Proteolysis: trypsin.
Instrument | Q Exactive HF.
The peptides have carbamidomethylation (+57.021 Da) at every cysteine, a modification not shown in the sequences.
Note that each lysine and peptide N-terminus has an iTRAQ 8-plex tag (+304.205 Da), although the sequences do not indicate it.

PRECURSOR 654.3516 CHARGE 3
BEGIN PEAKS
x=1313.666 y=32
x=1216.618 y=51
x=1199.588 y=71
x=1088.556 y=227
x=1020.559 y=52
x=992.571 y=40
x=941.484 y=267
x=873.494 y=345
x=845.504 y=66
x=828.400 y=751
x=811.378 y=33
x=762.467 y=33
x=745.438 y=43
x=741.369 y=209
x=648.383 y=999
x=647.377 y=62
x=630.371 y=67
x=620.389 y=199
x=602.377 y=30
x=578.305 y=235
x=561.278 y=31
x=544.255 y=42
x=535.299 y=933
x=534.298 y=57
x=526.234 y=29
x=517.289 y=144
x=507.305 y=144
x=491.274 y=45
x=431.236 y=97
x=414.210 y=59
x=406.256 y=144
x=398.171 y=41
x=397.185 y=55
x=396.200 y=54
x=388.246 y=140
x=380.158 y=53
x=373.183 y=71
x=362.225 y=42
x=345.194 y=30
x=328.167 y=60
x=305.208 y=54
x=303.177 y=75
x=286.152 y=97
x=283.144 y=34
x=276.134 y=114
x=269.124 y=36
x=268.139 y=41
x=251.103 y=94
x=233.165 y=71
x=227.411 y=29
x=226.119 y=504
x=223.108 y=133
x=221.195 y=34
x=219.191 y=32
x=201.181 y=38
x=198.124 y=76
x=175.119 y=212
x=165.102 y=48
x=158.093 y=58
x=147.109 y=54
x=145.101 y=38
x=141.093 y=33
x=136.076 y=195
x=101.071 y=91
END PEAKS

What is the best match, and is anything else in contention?
TELPQFISYFQQR (very strong)

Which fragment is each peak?
m/z 101.071: Imm-Q
m/z 136.076: Imm-Y
m/z 158.093: y(1)-NH3
m/z 175.119: y(1)
m/z 198.124: internal PQ-CO
m/z 223.108: internal SY-CO
m/z 226.119: internal PQ
m/z 251.103: internal SY
m/z 276.134: internal QF
m/z 286.152: y(2)-NH3
m/z 303.177: y(2)
m/z 380.158: internal SYF-H2O
m/z 398.171: internal SYF
m/z 406.256: b(1)
m/z 414.210: y(3)-NH3
m/z 431.236: y(3)
m/z 507.305: a(2)
m/z 517.289: b(2)-H2O
m/z 535.299: b(2)
m/z 561.278: y(4)-NH3
m/z 578.305: y(4)
m/z 620.389: a(3)
m/z 630.371: b(3)-H2O
m/z 648.383: b(3)
m/z 741.369: y(5)
m/z 745.438: b(4)
m/z 811.378: y(6)-NH3
m/z 828.400: y(6)
m/z 845.504: a(5)
m/z 873.494: b(5)
m/z 941.484: y(7)
m/z 992.571: a(6)
m/z 1020.559: b(6)
m/z 1088.556: y(8)
m/z 1199.588: y(9)-NH3
m/z 1216.618: y(9)
m/z 1313.666: y(10)

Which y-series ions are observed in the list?
y1, y2, y3, y4, y5, y6, y7, y8, y9 and y10.

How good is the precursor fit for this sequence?
With a calculated m/z of 654.3526, the error comes to -1.6 ppm.

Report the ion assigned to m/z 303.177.
What appears at m/z 303.177 is y(2), namely the last 2 residues (QR), charge 1+.